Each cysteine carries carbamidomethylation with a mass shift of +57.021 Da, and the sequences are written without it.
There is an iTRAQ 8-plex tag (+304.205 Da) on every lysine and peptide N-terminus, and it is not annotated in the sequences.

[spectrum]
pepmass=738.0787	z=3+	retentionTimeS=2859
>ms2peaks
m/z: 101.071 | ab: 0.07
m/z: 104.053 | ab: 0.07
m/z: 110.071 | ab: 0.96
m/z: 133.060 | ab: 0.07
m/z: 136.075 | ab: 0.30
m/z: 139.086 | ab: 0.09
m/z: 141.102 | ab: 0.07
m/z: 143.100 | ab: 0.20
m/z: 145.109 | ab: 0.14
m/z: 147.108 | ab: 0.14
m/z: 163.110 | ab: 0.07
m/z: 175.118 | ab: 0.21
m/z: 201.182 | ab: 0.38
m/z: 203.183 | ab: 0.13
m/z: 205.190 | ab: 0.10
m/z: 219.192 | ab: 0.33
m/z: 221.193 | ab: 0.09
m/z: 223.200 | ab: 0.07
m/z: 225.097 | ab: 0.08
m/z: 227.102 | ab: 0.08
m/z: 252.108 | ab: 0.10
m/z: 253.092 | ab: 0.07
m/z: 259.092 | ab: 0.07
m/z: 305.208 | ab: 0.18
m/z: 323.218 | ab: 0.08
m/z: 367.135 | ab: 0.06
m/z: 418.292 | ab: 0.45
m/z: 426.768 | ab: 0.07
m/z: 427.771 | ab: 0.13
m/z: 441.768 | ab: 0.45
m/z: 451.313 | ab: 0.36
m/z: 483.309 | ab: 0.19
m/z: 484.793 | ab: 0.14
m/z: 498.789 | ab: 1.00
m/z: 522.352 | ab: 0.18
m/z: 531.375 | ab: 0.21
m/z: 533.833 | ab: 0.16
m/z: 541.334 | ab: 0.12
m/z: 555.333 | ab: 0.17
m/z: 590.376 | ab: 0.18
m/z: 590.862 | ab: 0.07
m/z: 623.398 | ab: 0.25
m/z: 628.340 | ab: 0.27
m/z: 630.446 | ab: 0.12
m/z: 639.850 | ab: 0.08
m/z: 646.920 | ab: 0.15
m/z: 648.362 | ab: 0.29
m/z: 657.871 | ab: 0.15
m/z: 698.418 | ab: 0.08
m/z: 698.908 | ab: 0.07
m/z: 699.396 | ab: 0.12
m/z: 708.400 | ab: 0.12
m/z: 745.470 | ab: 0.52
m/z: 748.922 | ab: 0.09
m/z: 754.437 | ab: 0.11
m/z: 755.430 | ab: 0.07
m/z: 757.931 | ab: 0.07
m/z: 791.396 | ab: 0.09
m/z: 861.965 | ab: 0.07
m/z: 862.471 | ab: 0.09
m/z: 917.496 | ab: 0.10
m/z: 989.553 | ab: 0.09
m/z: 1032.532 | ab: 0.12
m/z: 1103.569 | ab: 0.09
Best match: LIVDHNIADYMTAK, confident
Modified residues: only the fixed ones
Measured neutral mass: 2211.214 Da
Peak annotations: 498.789 is b6²⁺ | 110.071 is imm H | 745.470 is b4 | 418.292 is b1 | 441.768 is b5²⁺ | 451.313 is y1 | 136.075 is imm Y | 648.362 is b9²⁺ | 623.398 is y3 | 531.375 is b2 | 522.352 is y2 | 305.208 is whole tag | 555.333 is b7²⁺ | 630.446 is b3 | 1032.532 is y6 | 754.437 is y4 | 252.108 is internal-HN | 917.496 is y5 | 1103.569 is y7 | 639.850 is b9-NH3²⁺ | 225.097 is internal-DH-CO | 253.092 is internal-DH | 104.053 is imm M | 367.135 is internal-DHN

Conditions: Proteolysis: trypsin. The peptides were measured on Q Exactive.